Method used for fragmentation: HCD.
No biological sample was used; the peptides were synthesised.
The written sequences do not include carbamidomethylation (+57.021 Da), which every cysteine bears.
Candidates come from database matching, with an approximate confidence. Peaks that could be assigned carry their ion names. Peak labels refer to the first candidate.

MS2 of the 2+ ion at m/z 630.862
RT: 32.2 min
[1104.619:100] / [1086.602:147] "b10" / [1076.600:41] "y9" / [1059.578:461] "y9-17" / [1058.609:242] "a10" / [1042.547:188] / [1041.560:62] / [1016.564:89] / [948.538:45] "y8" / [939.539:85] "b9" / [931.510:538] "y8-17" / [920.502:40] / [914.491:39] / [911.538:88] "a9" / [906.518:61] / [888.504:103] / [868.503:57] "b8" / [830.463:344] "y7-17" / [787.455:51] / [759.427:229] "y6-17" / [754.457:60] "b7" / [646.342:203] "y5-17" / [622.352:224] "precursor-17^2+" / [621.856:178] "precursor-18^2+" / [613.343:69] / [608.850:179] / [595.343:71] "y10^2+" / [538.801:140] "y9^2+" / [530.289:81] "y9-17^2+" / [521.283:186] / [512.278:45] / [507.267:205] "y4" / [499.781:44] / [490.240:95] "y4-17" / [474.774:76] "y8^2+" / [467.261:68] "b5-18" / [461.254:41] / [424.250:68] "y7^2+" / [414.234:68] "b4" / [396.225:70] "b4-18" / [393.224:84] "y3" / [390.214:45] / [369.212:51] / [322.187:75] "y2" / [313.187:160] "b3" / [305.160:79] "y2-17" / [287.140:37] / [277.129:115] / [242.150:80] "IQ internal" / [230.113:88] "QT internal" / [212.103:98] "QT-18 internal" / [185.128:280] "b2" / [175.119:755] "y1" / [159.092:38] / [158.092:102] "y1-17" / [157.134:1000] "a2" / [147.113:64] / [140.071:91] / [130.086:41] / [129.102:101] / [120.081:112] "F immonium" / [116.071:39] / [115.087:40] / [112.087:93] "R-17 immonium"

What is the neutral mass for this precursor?
The calculation (m/z − 1.00728) × 2 returns 1259.709 Da.

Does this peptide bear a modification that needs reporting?
No modifications to list.

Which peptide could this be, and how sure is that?
AIQTALRNAFR
Confidence in the match: 99%

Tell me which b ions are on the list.
b2, b3, b4, b7, b8, b9 and b10.

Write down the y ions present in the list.
y1, y2, y3, y4, y7, y8, y9 and y10.

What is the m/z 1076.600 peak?
The peak at m/z 1076.600 belongs to y9, i.e. the last 9 residues (QTALRNAFR), charge 1+.

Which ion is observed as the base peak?
The signal at m/z 157.134 corresponds to a2, namely the first 2 residues (AI), charge 1+, minus CO.